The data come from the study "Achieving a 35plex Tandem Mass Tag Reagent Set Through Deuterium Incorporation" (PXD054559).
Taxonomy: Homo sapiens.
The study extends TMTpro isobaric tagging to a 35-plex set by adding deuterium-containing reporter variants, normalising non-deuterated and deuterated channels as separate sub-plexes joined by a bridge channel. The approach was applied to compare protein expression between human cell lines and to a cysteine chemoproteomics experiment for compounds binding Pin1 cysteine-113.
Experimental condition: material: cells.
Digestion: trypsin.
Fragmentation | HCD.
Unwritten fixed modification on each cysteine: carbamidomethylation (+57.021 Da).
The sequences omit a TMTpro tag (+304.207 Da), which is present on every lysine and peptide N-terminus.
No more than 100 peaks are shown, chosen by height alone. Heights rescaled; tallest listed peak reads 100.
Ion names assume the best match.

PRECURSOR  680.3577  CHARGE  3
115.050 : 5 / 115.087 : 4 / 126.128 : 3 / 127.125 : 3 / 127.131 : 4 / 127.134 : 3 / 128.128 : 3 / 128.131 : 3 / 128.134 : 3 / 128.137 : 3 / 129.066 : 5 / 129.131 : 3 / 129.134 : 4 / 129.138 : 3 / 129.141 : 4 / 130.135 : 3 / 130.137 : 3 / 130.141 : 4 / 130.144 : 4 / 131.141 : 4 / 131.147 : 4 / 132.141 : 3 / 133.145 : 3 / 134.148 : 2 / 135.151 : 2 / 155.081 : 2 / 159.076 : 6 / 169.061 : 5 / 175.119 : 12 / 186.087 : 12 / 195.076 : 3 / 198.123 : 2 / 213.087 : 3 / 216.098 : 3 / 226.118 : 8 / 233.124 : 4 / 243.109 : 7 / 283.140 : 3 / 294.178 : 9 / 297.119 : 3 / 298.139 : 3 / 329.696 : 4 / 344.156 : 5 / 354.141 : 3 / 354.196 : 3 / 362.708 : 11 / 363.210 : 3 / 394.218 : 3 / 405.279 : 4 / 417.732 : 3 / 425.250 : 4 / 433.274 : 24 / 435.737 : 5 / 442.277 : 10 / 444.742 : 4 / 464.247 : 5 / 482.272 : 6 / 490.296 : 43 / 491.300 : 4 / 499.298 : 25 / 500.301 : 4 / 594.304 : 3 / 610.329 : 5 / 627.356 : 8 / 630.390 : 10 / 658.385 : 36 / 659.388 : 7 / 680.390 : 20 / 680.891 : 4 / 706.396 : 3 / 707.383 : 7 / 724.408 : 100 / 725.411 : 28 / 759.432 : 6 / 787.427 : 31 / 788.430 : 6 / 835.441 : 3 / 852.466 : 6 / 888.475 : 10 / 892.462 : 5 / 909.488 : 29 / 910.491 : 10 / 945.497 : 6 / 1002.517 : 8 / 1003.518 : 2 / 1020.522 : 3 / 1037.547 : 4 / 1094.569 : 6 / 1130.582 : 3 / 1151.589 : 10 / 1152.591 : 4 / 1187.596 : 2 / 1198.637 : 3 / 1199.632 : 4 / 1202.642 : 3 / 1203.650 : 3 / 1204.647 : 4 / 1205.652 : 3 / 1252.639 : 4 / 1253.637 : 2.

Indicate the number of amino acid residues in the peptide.
It contains 18 residues.

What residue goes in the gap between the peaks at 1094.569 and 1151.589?
The spacing comes out at 57.020. That corresponds to glycine (G), residue mass 57.021.

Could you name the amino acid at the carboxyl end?
Arginine [R].

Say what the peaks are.
724.408 is y7; 490.296 is b2; 658.385 is b4; 787.427 is b5; 909.488 is y9; 725.411 is y7 isotope; 499.298 is y5; 433.274 is b1; 186.087 is internal GQ; 175.119 is y1; 362.708 is y7(2+); 1151.589 is y12; 630.390 is a4; 910.491 is y9 isotope; 888.475 is b6; 442.277 is y4; 627.356 is y6; 226.118 is internal QP; 1002.517 is b8; 659.388 is b4 isotope; 707.383 is y7-NH3; 243.109 is internal GGQ; 788.430 is b5 isotope; 852.466 is y8; 759.432 is a5; 159.076 is internal TG; 482.272 is y5-NH3; 945.497 is b7; 1094.569 is y11; 115.050 is internal GG; 610.329 is y6-NH3; 892.462 is y9-NH3; 344.156 is internal TGGQ; 491.300 is b2 isotope; 131.141 is reporter; 500.301 is y5 isotope; 1152.591 is y12 isotope; 425.250 is y4-NH3; 131.147 is reporter; 1252.639 is y13; 130.141 is reporter; 405.279 is a1; 129.141 is reporter; 1037.547 is y10; 129.134 is reporter; 130.144 is reporter; 127.131 is reporter; 128.131 is reporter; 130.135 is reporter; 128.128 is reporter; 128.137 is reporter; 127.125 is reporter; 128.134 is reporter; 130.137 is reporter; 298.139 is internal PAE; 129.138 is reporter; 835.441 is y8-NH3; 1130.582 is b9; 283.140 is internal GQP; 216.098 is internal TGG; 127.134 is reporter; 363.210 is y7(2+) isotope; 129.131 is reporter; 1020.522 is y10-NH3; 132.141 is reporter; 126.128 is reporter; 133.145 is reporter; 354.196 is y7-NH3(2+); 134.148 is reporter; 1187.596 is b10; 155.081 is internal GP; 198.123 is internal QP-CO; 1003.518 is b8 isotope; 1253.637 is y13 isotope; 135.151 is reporter

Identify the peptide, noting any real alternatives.
  QGPAETGGQGQPQGPGLR (prob. 99%)

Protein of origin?
Protein SCO2 homolog, mitochondrial (SCO2, O43819), residues 41 to 58.

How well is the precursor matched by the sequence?
Calc. m/z 680.3578, error -0.2 ppm.

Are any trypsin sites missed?
No.

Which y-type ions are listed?
y1, y4, y5, y6, y7, y8, y9, y10, y11, y12 and y13.